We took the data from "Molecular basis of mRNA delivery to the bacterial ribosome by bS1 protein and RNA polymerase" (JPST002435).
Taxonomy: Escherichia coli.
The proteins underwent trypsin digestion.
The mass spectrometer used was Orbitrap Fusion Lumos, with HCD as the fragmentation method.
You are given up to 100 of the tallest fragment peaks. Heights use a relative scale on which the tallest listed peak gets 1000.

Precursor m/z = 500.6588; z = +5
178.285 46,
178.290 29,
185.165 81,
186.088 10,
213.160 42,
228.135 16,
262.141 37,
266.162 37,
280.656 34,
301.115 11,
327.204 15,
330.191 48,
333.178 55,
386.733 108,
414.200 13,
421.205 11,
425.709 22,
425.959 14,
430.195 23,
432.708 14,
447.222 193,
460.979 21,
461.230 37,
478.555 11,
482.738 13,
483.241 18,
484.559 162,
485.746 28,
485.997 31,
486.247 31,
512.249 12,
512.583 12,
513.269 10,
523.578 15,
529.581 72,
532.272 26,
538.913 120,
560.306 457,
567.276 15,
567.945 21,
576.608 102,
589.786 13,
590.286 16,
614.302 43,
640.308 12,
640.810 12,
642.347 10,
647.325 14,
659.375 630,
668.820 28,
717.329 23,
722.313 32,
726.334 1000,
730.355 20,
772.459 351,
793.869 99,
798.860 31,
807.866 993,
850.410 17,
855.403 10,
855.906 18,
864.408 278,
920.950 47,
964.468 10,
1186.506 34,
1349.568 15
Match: HKAEYTPHVDTGDYIIVLNADK
Certainty: confident
Runners-up: n/a
Mods: none | Molecular formula: C112H171N29O36 | Cleavages seen: 15 of 21 | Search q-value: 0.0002 | Species: Escherichia coli | Measured neutral mass: 2498.258 Da
Fragment matches:
* 262.141 = y2
* 333.178 = y3
* 447.222 = y4
* 560.306 = y5
* 280.656 = y5(2+)
* 659.375 = y6
* 330.191 = y6(2+)
* 772.459 = y7
* 386.733 = y7(2+)
* 266.162 = b2
* 730.355 = b6
* 964.468 = b8
* 482.738 = b8(2+)
* 532.272 = b9(2+)
* 589.786 = b10(2+)
* 640.308 = b11(2+)
* 668.820 = b12(2+)
* 726.334 = b13(2+)
* 484.559 = b13(3+)
* 807.866 = b14(2+)
* 538.913 = b14(3+)
* 864.408 = b15(2+)
* 576.608 = b15(3+)
* 920.950 = b16(2+)
* 614.302 = b16(3+)
* 647.325 = b17(3+)
* 430.195 = y4-NH3
* 642.347 = y6-NH3
* 717.329 = b13-H2O(2+)
* 798.860 = b14-H2O(2+)
* 855.403 = b15-H2O(2+)
* 185.165 = int(IV-CO)
* 186.088 = int(NA)
* 213.160 = int(IV)
* 228.135 = int(LN)
* 301.115 = int(NAD)
* 327.204 = int(VLN)
* 414.200 = int(LNAD)
* 590.286 = b10(2+) M+1
* 640.810 = b11(2+) M+1
* 855.906 = b15-H2O(2+) M+1